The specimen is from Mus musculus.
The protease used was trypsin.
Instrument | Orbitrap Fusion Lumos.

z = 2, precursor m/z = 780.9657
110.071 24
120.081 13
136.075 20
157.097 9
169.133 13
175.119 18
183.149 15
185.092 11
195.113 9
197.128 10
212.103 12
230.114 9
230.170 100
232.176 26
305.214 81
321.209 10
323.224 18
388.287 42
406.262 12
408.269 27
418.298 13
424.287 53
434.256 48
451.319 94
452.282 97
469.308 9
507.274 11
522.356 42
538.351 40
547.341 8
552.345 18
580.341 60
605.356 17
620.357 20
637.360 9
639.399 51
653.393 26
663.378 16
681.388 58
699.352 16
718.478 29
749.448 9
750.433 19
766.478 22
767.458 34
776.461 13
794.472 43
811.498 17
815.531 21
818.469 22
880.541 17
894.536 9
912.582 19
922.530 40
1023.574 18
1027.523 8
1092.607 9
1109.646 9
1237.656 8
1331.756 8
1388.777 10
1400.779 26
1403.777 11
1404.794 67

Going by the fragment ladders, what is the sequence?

Charge 2+ and m/z 780.9657 put the neutral mass of the precursor at 1559.917 Da.

The y ladder begins at 19.018 (water plus a proton) and is read from the C-terminus:
y1 451.319: +432.301 = K(+304.21)
y2 538.351: +87.032 = S
y3 639.399: +101.048 = T
y4 767.458: +128.059 = Q
y5 880.541: +113.083 = L/I
y7 1109.646: +229.105 = a gap that fits Q + T (order open)
Taking the last y ion from MH+ leaves 451.28 = F with the terminal +304.21

b series, N-terminal end first, starting from the mass of a proton (1.007):
b1 452.282: +451.275 = F with the terminal +304.21
b2 580.341: +128.059 = Q
b3 681.388: +101.047 = T
b4 794.472: +113.084 = L/I
b5 922.530: +128.058 = Q
b6 1023.574: +101.044 = T
Spacing between the final b ion and MH+ minus water: 519.34 = a gap that fits K(+304.21) + S (order open)

The match is the peptide [TMTpro]-FQTLQTSK[TMTpro]. Its calculated mass is 1559.917 Da. The masses do not tell L from I, so that choice is not read from the ladders.

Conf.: 99%
Ions assigned: 120.081 (imm(F)) | 212.103 (QT-18 internal) | 230.114 (QT internal) | 305.214 (whole tag) | 424.287 (a1) | 451.319 (y1) | 452.282 (b1) | 538.351 (y2) | 552.345 (a2) | 580.341 (b2) | 639.399 (y3) | 653.393 (a3) | 663.378 (b3-18) | 681.388 (b3) | 749.448 (y4-18) | 750.433 (y4-17) | 766.478 (a4) | 767.458 (y4) | 776.461 (b4-18) | 794.472 (b4) | 880.541 (y5) | 894.536 (a5) | 922.530 (b5) | 1023.574 (b6) | 1092.607 (b7-18) | 1109.646 (y7)